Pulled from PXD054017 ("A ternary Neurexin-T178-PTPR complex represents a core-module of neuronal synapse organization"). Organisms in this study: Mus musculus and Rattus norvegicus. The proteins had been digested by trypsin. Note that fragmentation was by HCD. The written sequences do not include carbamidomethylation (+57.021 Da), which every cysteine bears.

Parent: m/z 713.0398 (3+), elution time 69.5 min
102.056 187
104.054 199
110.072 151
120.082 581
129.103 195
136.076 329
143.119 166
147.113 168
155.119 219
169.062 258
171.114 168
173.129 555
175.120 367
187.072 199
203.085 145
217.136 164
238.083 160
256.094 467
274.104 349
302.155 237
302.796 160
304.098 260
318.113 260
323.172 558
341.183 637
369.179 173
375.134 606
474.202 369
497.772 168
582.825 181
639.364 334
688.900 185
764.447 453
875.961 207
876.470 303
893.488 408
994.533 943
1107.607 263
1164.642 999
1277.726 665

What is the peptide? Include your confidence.
- EGSIGDMAVLGITESFQVKR | high

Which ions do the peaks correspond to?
[(102.056, "a1"), (104.054, "Imm-M"), (120.082, "Imm-F"), (143.119, "IG-CO internal"), (169.062, "b2-H2O"), (171.114, "IG internal"), (175.120, "y1"), (187.072, "b2"), (203.085, "MA internal"), (256.094, "b3-H2O"), (274.104, "b3"), (302.155, "MAV internal"), (304.098, "GDM internal"), (318.113, "DMA internal"), (369.179, "b4-H2O"), (375.134, "GDMA internal"), (497.772, "y8²⁺"), (582.825, "y10²⁺"), (639.364, "y11²⁺"), (688.900, "y12²⁺"), (764.447, "y6"), (875.961, "y16²⁺"), (876.470, "y7-NH3"), (893.488, "y7"), (994.533, "y8"), (1164.642, "y10"), (1277.726, "y11")]

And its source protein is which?
T-complex protein 1 subunit beta (Cct2, Q5XIM9, Rattus norvegicus), residues 482 to 501.